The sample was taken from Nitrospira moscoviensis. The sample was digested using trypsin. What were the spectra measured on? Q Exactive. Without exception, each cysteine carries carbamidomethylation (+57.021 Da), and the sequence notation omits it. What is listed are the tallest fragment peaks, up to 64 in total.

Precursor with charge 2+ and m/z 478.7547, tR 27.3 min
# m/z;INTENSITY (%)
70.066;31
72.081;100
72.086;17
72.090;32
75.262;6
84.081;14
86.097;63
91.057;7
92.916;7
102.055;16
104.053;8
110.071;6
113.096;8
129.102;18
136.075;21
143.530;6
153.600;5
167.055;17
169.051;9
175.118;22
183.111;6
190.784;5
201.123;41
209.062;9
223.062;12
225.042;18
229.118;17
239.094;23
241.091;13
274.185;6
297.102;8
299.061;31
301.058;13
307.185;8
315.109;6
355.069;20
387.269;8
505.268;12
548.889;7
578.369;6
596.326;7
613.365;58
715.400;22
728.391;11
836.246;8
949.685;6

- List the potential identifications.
  VEDPELVR - 99%

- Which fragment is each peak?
  imm(P) 70.066, imm(V) 72.081, imm(L/I) 86.097, imm(E) 102.055, y1 175.118, a2 201.123, b2 229.118, y2 274.185, y5 2+ 307.185, y3 387.269, y5 613.365, y6 728.391

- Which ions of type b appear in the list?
  b2.

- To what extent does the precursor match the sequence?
  Theoretical m/z = 478.7560, thus error = -2.7 ppm.

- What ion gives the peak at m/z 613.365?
  m/z 613.365 is identified as y5, representing the last 5 residues (PELVR), charge 1+.